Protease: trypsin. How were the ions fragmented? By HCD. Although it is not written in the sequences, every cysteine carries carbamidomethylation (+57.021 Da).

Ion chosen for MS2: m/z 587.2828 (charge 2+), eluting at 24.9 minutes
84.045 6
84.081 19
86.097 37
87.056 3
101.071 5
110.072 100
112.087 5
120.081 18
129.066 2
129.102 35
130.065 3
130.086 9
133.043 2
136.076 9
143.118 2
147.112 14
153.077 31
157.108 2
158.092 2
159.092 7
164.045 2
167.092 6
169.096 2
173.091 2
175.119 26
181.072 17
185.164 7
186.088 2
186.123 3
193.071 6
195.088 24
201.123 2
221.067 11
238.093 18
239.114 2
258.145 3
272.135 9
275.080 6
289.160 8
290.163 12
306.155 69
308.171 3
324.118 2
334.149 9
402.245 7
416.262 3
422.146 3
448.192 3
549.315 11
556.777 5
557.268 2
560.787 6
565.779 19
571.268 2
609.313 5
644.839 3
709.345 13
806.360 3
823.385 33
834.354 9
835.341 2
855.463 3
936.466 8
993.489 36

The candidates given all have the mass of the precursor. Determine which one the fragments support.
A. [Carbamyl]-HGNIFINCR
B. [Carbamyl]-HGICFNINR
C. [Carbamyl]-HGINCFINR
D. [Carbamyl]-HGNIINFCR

Final answer: C, [Carbamyl]-HGINCFINR. Matches among the b and y ions: 6 for A, 8 for B, 10 for C and 6 for D.

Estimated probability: 99%
Annotated peaks: 175.119 (y1), 289.160 (y2), 402.245 (y3), 549.315 (y4), 709.345 (y5), 823.385 (y6), 936.466 (y7), 993.489 (y8), 181.072 (b1), 238.093 (b2), 157.108 (y1-H2O), 158.092 (y1-NH3), 272.135 (y2-NH3), 806.360 (y6-NH3), 448.192 (b4-NH3), 153.077 (a1), 275.080 (int(NC)), 422.146 (int(NCF)), 86.097 (imm(L/I)), 87.056 (imm(N)), 110.072 (imm(H)), 112.087 (imm(R-NH3)), 120.081 (imm(F)), 133.043 (imm(C(cam)))